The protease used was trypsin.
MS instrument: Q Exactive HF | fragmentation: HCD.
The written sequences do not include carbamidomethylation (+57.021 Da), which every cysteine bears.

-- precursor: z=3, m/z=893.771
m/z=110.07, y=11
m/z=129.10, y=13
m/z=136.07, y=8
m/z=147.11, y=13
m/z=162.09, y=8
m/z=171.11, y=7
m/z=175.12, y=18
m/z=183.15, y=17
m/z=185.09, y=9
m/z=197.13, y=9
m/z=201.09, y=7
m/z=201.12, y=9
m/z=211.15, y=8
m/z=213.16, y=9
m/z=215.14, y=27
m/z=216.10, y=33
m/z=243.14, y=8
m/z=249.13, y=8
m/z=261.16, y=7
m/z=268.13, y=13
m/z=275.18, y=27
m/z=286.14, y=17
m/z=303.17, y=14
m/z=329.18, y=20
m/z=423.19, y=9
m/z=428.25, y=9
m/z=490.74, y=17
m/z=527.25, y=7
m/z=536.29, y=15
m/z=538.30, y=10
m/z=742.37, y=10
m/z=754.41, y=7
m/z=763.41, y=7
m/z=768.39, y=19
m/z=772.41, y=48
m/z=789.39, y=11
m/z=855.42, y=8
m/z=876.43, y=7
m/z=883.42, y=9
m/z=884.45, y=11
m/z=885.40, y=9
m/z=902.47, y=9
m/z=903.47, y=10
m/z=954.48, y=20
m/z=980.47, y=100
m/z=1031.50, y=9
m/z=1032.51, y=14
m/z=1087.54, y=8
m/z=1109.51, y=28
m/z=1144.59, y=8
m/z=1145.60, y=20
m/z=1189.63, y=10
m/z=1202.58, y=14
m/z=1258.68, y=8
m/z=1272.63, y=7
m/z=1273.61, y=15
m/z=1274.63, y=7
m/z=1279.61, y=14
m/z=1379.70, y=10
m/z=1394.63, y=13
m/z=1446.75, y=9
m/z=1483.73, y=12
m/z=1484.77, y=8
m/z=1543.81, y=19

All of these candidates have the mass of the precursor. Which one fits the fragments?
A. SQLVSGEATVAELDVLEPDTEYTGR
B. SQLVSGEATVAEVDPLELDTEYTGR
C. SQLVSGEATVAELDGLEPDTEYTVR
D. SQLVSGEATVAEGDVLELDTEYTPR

SQLVSGEATVAELDGLEPDTEYTVR, choice C.

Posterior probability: 99%
Peak identities:
m/z 136.07: immonium Y
m/z 175.12: y1
m/z 216.10: b2
m/z 286.14: internal LDG
m/z 329.18: b3
m/z 428.25: b4
m/z 490.74: y8^2
m/z 538.30: y4
m/z 768.39: y6
m/z 855.42: b9-18
m/z 883.42: y7
m/z 954.48: y17^2
m/z 980.47: y8
m/z 1109.51: y9
m/z 1279.61: y11
m/z 1394.63: y12